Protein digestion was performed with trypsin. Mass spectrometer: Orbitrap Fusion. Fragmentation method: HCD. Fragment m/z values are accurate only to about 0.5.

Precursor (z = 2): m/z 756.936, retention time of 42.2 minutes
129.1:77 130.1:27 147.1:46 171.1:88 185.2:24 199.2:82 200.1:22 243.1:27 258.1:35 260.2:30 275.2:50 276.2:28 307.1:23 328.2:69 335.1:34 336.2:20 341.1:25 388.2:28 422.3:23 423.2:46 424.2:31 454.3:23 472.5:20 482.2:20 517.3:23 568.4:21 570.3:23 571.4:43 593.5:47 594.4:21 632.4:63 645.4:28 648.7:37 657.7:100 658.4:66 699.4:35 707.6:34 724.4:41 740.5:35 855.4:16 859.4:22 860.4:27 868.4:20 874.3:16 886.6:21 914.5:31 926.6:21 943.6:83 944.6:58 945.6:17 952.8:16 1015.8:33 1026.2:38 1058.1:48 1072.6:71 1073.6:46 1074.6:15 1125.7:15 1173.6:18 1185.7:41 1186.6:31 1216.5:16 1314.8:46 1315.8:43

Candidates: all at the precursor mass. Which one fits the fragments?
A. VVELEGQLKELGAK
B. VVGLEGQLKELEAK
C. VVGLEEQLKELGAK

A: VVELEGQLKELGAK. b and y ions matched to peaks: 20 for A, 7 for B and 14 for C.

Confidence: secure
Ion assignments: 129.1 [y1-H2O] | 147.1 [y1] | 171.1 [a2] | 199.2 [b2] | 275.2 [y3] | 328.2 [b3] | 388.2 [y4] | 423.2 [b4-H2O] | 472.5 [y9^2+] | 517.3 [y5] | 570.3 [b5] | 593.5 [y11^2+] | 645.4 [y6] | 707.6 [y13^2+] | 868.4 [b8] | 886.6 [y8] | 926.6 [y9-NH3] | 943.6 [y9] | 944.6 [y9 isotope] | 1072.6 [y10] | 1073.6 [y10 isotope] | 1125.7 [b10] | 1185.7 [y11] | 1186.6 [y11 isotope] | 1314.8 [y12] | 1315.8 [y12 isotope]